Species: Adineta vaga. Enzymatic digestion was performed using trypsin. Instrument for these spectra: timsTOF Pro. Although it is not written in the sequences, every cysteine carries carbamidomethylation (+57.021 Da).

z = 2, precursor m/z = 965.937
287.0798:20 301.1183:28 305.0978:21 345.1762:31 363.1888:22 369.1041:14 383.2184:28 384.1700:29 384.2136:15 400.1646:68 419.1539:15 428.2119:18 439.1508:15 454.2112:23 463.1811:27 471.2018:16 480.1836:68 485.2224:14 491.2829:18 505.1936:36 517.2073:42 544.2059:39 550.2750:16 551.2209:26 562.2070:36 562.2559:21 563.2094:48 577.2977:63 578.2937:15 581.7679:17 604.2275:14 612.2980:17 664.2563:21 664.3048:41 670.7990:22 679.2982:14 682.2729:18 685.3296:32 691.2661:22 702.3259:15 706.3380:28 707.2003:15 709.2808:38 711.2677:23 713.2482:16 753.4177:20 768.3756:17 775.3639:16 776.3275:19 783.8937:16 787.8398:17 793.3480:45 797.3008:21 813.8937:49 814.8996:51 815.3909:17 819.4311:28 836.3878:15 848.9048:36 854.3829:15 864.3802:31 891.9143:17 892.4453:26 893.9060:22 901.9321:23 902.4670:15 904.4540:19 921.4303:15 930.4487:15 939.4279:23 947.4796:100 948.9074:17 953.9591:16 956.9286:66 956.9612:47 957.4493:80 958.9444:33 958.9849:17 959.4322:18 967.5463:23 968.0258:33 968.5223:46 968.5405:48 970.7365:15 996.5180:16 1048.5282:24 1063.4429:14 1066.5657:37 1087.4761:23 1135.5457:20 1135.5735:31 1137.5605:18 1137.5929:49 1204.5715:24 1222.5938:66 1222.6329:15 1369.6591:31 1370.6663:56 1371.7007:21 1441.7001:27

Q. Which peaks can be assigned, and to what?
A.
947.4796  y9
956.9286  precursor-H2O 2+
1222.5938  y12
577.2977  y5
813.8937  y15 2+
544.2059  b5-H2O
709.2808  b6
562.2070  b5
685.3296  y13 2+
1135.5735  y11
1369.6591  y13
819.4311  y7
706.3380  y6
383.2184  y3
1048.5282  y10
1204.5715  y12-H2O
691.2661  b6-H2O
893.9060  y16 2+
287.0798  b3-H2O
930.4487  y9-NH3

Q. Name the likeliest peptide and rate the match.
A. GSCWAFSSTGALEGHHAR
Estimated probability: 0.99
Other possibilities: none

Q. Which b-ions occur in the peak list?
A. b5 and b6.

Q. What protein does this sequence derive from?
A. Uncharacterized protein (EDS130_LOCUS7282, A0A813WA04, Adineta ricciae), residues 199 to 216; number of other genes with the same peptide: 2.

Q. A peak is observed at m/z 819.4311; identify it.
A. m/z: 819.4311 | Ion: y7 | Description: the last 7 residues (LEGHHAR), charge 1+